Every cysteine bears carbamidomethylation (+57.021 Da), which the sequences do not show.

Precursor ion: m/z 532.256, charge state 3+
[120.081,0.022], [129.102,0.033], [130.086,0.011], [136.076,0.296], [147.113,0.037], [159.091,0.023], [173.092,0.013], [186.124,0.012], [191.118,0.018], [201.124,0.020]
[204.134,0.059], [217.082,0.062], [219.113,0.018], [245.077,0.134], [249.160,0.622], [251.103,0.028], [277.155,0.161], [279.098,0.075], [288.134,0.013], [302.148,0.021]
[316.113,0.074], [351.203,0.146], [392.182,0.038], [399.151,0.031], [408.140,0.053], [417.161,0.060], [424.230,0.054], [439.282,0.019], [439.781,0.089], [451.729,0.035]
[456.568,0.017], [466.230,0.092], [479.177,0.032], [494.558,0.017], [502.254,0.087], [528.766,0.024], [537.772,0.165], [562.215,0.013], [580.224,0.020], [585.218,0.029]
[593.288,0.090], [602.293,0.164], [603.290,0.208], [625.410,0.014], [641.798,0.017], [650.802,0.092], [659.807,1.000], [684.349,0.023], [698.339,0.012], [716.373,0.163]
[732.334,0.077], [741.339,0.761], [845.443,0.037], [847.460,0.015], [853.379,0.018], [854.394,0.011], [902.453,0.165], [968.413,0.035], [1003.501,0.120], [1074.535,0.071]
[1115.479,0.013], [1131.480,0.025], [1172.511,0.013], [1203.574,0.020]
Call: IYDEATWLHDFGK, near certain
Modified residues: none
Elemental formula: C75H103N17O22
Monoisotopic mass: 1593.7464 Da
Measured neutral mass: 1593.746 Da
Peak labels:
120.08: imm F
129.10: y1-H2O
130.09: y1-NH3
136.08: imm Y
147.11: y1
159.09: imm W
173.09: AT internal
186.12: y2-H2O
204.13: y2
217.08: DE-CO internal
245.08: DE internal
249.16: a2
251.10: YD-CO internal
277.16: b2
279.10: YD internal
288.13: TW internal
302.15: y5++
316.11: DEA internal
351.20: y3
392.18: b3
408.14: YDE internal
417.16: DEAT internal
451.73: y7++
466.23: y4
479.18: YDEA internal
494.56: y12+++
502.25: y8++
528.77: y9-H2O++
537.77: y9++
593.29: y10-H2O++
602.29: y10++
603.29: y5
650.80: y11-H2O++
659.81: y11++
716.37: y6
732.33: y12-H2O++
741.34: y12++
902.45: y7
1003.50: y8
1074.54: y9
1203.57: y10

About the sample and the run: The sample: run type: standard. Ion dissociation was performed by HCD. The sample consists of synthetic peptides.